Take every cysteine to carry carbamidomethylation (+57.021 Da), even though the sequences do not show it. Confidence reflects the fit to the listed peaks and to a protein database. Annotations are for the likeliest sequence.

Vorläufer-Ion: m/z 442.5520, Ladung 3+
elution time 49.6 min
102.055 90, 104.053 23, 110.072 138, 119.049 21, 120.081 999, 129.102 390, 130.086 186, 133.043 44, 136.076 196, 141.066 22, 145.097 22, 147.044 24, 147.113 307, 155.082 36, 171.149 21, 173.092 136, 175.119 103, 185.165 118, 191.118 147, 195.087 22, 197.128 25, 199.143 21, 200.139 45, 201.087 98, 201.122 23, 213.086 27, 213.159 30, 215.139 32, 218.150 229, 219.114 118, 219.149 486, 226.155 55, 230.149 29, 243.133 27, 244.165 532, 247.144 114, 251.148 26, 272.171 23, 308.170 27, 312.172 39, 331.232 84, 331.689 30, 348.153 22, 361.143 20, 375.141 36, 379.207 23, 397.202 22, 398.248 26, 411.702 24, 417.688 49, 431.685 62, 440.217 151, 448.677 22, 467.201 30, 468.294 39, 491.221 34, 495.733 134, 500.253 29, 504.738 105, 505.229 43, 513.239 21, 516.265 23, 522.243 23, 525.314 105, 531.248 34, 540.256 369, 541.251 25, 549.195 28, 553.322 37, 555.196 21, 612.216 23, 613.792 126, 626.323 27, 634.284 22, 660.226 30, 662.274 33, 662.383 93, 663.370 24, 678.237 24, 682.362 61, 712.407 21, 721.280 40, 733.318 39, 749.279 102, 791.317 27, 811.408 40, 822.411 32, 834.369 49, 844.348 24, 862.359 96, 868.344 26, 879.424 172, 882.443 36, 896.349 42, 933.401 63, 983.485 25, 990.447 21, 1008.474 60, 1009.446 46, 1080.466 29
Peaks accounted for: 102.06 (Imm-E) | 110.07 (Imm-H) | 120.08 (Imm-F) | 129.10 (y1-18) | 130.09 (y1-17) | 133.04 (Imm-C(cam)) | 147.11 (y1) | 173.09 (internal AE-28) | 191.12 (internal FA-28) | 195.09 (internal HG) | 200.14 (y2-18) | 201.09 (internal AE) | 201.12 (y2-17) | 218.15 (y2) | 219.11 (internal FA) | 219.15 (a2) | 247.14 (b2) | 251.15 (internal HL) | 308.17 (internal GHL) | 331.23 (y3) | 331.69 (y6^2) | 348.15 (internal FAE) | 379.21 (internal GHLA) | 411.70 (y7^2) | 440.22 (y8^2) | 468.29 (y4) | 495.73 (y9-18^2) | 504.74 (y9^2) | 525.31 (y5) | 531.25 (y10-18^2) | 540.26 (y10^2) | 613.79 (y11^2) | 822.41 (y7) | 879.42 (y8) | 990.45 (y9-18) | 1008.47 (y9)
Hits: {"VFAEGCHGHLAK": "near certain"}
Modified residues: only the fixed ones; Theoretical neutral mass: 1324.6346 Da; Share of listed intensity explained: 63%; Bonds covered: 11 of 11; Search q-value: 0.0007; Source protein: Electron transfer flavoprotein-ubiquinone oxidoreductase, mitochondrial (Etfdh, Q921G7); Peptide ends: one end was not made by the enzyme

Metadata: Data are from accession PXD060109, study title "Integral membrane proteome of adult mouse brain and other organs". The sample was sourced from Mus musculus. Recorded for this sample: genotype: wild type; material: kidney; extract: integral membrane fraction (carbonate-extracted); time: adult. Enzymatic digestion was performed using trypsin.